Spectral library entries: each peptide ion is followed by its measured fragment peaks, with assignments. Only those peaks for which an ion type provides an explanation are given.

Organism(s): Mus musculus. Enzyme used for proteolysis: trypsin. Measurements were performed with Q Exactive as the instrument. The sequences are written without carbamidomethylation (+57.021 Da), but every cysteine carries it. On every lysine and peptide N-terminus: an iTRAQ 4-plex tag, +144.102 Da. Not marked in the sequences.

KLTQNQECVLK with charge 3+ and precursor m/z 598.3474
101.071	85 imm(Q)
133.043	82 imm(C(cam))
145.108	233 intact tag
209.156	83 b1 2+
232.111	125 CV-CO internal
243.109	53 QN internal
260.106	60 CV internal
291.215	1000 y1
307.217	134 b3-H2O 2+
316.222	104 b3 2+
371.247	83 b4-H2O 2+
380.252	216 b4 2+
404.299	898 y2
417.305	82 b1
428.760	76 b5-NH3 2+
437.274	424 b5 2+
492.789	118 b6-NH3 2+
501.303	244 b6 2+
503.368	284 y3
530.390	83 b2
557.315	93 b7-NH3 2+
565.825	134 b7 2+
613.428	134 b3-H2O
631.439	57 b3
663.399	393 y4
759.498	151 b4
774.430	122 y5-H2O
792.442	207 y5
873.541	228 b5
903.475	98 y6-NH3
Confidence in the match: very high, 99%